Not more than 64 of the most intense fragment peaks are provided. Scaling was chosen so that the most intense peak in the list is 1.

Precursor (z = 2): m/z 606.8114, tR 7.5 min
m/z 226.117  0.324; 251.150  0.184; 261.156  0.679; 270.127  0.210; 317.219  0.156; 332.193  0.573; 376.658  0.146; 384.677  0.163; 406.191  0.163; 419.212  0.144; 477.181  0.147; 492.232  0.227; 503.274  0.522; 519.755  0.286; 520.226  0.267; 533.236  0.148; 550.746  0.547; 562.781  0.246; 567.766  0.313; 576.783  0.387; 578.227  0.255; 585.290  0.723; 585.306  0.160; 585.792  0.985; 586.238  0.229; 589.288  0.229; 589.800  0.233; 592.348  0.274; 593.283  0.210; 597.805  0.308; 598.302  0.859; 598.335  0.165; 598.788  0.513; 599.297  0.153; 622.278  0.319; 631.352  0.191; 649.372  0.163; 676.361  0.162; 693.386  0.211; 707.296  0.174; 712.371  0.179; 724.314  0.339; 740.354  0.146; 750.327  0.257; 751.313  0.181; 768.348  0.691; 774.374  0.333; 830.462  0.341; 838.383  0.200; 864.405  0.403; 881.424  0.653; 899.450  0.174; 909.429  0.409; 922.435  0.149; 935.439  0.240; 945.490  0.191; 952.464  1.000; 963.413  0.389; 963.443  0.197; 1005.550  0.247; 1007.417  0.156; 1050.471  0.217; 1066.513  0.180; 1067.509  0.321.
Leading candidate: S[-18.0106]AQNHTFIANK
Posterior probability: 85%
Mods: dehydration on S1 | Precursor mass error: +2.9 ppm | Precursor neutral mass: 1211.608 Da | Stretches of unproven order: S1-N4
Assignments: 261.16 [y2] | 332.19 [y3] | 384.68 [b7^2+] | 492.23 [a5] | 520.23 [b5] | 592.35 [y5] | 597.81 [precursor-H2O^2+] | 598.30 [precursor-NH3^2+] | 676.36 [y6-NH3] | 693.39 [y6] | 750.33 [b7-H2O] | 751.31 [b7-NH3] | 768.35 [b7] | 830.46 [y7] | 864.41 [b8-NH3] | 881.42 [b8] | 935.44 [b9-NH3] | 952.46 [b9] | 1066.51 [b10]

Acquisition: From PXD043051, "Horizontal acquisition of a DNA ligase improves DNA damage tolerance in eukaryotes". Biological source: Adineta vaga. Sample conditions: material: whole animal soluble protein extract. The enzyme used for digestion was trypsin. Recorded on timsTOF Pro.